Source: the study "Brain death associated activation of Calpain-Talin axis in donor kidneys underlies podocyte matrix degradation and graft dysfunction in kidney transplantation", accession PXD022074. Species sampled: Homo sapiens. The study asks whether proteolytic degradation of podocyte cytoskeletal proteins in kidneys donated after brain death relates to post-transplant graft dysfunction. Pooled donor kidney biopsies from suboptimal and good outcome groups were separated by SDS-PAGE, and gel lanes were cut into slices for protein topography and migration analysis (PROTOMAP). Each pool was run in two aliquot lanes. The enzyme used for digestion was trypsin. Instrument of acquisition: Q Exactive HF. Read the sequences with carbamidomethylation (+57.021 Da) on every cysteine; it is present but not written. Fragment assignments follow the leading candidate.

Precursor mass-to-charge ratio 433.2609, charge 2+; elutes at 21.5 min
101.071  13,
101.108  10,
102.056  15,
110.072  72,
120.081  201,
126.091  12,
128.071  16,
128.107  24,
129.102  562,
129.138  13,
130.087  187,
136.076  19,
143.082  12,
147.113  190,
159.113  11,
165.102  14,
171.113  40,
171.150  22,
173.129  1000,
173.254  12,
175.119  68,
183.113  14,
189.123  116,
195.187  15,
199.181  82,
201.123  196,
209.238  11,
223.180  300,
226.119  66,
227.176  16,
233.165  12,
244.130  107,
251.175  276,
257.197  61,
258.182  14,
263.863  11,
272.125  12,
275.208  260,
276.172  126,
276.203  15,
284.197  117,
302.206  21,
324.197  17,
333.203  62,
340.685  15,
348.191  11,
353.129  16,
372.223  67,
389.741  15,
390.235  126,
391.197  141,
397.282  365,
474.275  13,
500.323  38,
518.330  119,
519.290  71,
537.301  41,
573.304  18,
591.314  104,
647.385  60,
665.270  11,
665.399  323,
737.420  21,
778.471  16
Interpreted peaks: y1 +K at 147.11 | y2 +K at 275.21 | y3 +D at 390.24 | y4 +K at 518.33 | y5 +F at 665.40 | y5++ at 333.20 | y6++ +L at 389.74 | b2 +SL at 201.12 | b3 +F at 348.19 | b5 +KD at 591.31 | y1-H2O at 129.10 | y1-NH3 at 130.09 | y2-H2O at 257.20 | y2-NH3 at 258.18 | y3-H2O at 372.22 | y4-H2O at 500.32 | y5-H2O at 647.39 | y5-H2O++ at 324.20 | b2-H2O at 183.11 | b5-H2O at 573.30 | a2 at 173.13 | int KD at 244.13 | int FK at 276.17 | int FKD at 391.20 | int FKDK at 519.29 | imm. K at 101.11 | imm. F at 120.08
Best match: SLFKDKK [very high, 99%]
Elemental formula: C40H68N10O11; Calculated mass: 864.5069 Da; Matched intensity: 68%; Backbone bonds with an ion: 6 of 6; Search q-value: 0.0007; Protein's organism: Homo sapiens; Precursor neutral mass: 864.507 Da